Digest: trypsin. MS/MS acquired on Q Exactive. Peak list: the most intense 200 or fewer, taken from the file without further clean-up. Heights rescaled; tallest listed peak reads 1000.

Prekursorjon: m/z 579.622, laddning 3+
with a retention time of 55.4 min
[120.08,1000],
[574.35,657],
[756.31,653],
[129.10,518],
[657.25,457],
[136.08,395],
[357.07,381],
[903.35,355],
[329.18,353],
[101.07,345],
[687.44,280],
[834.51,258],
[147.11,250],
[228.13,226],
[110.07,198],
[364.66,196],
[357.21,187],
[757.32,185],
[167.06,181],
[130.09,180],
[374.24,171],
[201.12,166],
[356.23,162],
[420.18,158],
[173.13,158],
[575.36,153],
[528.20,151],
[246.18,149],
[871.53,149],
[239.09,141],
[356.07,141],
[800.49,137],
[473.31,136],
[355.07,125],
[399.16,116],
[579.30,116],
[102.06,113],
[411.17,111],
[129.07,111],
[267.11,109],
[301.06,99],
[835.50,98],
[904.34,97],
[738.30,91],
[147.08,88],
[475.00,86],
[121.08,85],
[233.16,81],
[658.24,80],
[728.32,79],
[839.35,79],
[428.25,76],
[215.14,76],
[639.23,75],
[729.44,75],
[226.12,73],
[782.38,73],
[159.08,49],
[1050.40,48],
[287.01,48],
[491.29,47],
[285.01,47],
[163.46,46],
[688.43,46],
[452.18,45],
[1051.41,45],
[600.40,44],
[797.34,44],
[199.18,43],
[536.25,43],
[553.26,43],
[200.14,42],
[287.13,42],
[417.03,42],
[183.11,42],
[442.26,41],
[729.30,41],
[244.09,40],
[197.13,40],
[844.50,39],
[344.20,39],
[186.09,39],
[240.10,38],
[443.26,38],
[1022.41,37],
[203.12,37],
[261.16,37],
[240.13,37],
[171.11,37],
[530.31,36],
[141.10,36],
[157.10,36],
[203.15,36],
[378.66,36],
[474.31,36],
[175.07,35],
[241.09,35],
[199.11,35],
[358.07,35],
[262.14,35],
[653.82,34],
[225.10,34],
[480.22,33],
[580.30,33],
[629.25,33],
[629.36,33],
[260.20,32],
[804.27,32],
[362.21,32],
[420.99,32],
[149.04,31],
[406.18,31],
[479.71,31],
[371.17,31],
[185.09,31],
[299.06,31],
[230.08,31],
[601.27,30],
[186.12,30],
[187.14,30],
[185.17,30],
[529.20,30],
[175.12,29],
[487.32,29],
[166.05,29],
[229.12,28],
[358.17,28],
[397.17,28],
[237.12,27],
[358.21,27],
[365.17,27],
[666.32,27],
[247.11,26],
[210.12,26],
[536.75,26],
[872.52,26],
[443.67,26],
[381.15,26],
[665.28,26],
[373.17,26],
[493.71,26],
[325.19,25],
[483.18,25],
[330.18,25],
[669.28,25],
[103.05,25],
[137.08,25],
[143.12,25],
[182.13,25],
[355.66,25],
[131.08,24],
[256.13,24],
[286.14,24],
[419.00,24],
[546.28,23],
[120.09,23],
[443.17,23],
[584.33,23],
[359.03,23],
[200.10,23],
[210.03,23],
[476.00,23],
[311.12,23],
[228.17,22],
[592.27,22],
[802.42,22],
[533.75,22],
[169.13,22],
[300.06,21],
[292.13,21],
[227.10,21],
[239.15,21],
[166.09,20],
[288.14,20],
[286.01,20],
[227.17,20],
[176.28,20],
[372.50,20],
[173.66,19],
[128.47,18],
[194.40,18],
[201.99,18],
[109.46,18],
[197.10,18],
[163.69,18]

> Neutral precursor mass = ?
1735.844 Da = 3 × (m/z − 1.00728).

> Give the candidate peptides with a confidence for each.
  SSSHEEVM(ox)FLTVQVK, firm, 99%

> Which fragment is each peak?
101.07 immonium Q | 102.06 immonium E | 110.07 immonium H | 120.08 immonium F | 121.08 immonium F M+1 | 129.10 y1-H2O | 130.09 y1-NH3 | 147.08 a2 | 147.11 y1 | 173.13 int TV-CO | 175.07 b2 | 183.11 int TV-H2O | 187.14 int LT-CO | 197.10 int SH-CO | 197.13 int LT-H2O | 200.14 int VQ-CO | 201.12 int TV | 215.14 int LT | 225.10 int SH | 228.13 int VQ | 228.17 y2-H2O | 229.12 int EV | 233.16 int FL-CO | 244.09 b3-H2O | 246.18 y2 | 247.11 int VM(ox) | 261.16 int FL | 329.18 int TVQ | 330.18 int TVQ M+1 | 344.20 int FLT-H2O | 356.23 y3-H2O | 357.21 y3-NH3 | 358.21 y3-NH3 M+1 | 362.21 int FLT | 371.17 a4 | 374.24 y3 | 378.66 b7^2+ | 381.15 b4-H2O | 399.16 b4 | 428.25 int TVQV | 442.26 int LTVQ | 443.17 b8-H2O^2+ | 443.67 b8-H2O^2+ M+1 | 452.18 b8^2+ | 473.31 y4 | 474.31 y4 M+1 | 483.18 int SHEE | 528.20 b5 | 574.35 y5 | 575.36 y5 M+1 | 629.25 a6 | 639.23 b6-H2O | 657.25 b6 | 687.44 y6 | 688.43 y6 M+1 | 728.32 a7 | 738.30 b7-H2O | 756.31 b7 | 757.32 b7 M+1 | 834.51 y7 | 839.35 b8-CH4SO | 903.35 b8 | 1050.40 b9 | 1051.41 b9 M+1

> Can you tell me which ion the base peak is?
It is immonium F at m/z 120.08: the immonium ion of phenylalanine.